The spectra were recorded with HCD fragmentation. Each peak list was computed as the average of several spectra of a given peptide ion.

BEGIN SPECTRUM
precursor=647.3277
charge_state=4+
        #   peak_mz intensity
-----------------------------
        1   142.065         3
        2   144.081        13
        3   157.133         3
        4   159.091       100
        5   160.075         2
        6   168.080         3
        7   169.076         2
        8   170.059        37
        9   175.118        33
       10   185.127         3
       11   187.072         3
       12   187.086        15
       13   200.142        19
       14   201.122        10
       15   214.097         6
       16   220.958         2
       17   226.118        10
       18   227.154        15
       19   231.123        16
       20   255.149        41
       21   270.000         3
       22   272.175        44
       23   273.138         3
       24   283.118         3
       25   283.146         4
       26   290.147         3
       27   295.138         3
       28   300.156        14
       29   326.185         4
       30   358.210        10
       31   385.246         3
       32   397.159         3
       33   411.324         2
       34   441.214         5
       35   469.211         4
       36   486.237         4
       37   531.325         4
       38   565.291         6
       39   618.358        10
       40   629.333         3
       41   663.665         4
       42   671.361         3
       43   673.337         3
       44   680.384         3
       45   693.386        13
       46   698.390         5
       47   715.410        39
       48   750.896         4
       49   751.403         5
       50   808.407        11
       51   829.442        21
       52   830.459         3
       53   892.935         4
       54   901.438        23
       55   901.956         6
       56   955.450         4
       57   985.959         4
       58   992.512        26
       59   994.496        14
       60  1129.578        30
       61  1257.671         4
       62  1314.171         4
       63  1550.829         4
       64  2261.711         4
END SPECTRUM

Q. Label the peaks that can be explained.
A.
  175.118 y1
  290.147 y2
  531.325 y4
  618.358 y5
  715.410 y6
  358.210 y6^2
  829.442 y7
  992.512 y8
  1129.578 y9
  565.291 y9^2
  1257.671 y10
  629.333 y10^2
  693.386 y11^2
  750.896 y12^2
  808.407 y13^2
  901.438 y14^2
  994.496 y15^2
  486.237 b4
  698.390 y6-NH3
  892.935 y14-NH3^2
  985.959 y15-NH3^2
  272.175 a2
  157.133 internal LA-CO
  185.127 internal LA
  187.072 internal AD
  201.122 internal SL
  300.156 internal LAD
  159.091 immonium W
  751.403 y12^2 isotope
  830.459 y7 isotope

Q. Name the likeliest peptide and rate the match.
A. WLADIWWDDKKHYNPSLKDR (99%)

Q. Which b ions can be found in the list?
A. b4.

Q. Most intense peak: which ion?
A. Peak at m/z 159.091, assigned immonium W: the immonium ion of tryptophan.

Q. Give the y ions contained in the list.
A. y1, y2, y4, y5, y6, y7, y8, y9, y10, y11, y12, y13, y14 and y15.

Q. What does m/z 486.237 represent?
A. m/z 486.237 = b4; the first 4 residues (WLAD), charge 1+.